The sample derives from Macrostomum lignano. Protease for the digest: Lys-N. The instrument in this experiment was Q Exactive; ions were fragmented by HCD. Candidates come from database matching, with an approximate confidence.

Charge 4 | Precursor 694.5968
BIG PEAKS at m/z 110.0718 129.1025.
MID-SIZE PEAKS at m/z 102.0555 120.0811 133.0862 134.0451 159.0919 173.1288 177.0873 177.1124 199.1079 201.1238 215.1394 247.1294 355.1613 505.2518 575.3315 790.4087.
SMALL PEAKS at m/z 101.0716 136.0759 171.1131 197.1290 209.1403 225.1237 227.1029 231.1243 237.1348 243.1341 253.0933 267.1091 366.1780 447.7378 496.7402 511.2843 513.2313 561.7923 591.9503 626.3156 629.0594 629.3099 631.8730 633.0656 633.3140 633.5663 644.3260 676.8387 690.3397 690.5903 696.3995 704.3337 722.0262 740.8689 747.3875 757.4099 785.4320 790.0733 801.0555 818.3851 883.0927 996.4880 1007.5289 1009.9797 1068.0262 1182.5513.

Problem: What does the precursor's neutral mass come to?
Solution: 2774.358 Da, found by subtracting 1.00728 from the m/z and multiplying the difference by 4.

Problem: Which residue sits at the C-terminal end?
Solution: The residue is aspartate (D).

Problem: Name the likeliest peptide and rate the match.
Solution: KSLADEIHDLTEQLGEGGRNVHEID
P(correct): 0.99

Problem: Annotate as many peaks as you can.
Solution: 101.07 is immonium Q, 102.06 is immonium E, 110.07 is immonium H, 134.05 is y1, 199.11 is b2-NH3, 247.13 is y2, 355.16 is y6-NH3++, 366.18 is internal IHD, 447.74 is b8++, 496.74 is b9-NH3++, 505.25 is b9++, 513.23 is y4, 561.79 is b10++, 626.32 is b6-H2O, 644.33 is b6, 676.84 is b12++, 690.34 is precursor-NH3++++, 690.59 is precursor-NH3++++ iso1, 722.03 is b20+++, 740.87 is b13++, 757.41 is b7, 818.39 is y15-H2O++, 883.09 is y24+++, 996.49 is y9, 1009.98 is y18++, 1182.55 is y11

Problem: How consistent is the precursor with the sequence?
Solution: The computed m/z is 694.5941; the error is therefore +4.0 ppm.

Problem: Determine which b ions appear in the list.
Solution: b6, b7, b8, b9, b10, b12, b13 and b20.

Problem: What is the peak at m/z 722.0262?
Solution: That peak, m/z 722.0262, is b20+++: the first 20 residues (KSLADEIHDLTEQLGEGGRN), charge 3+.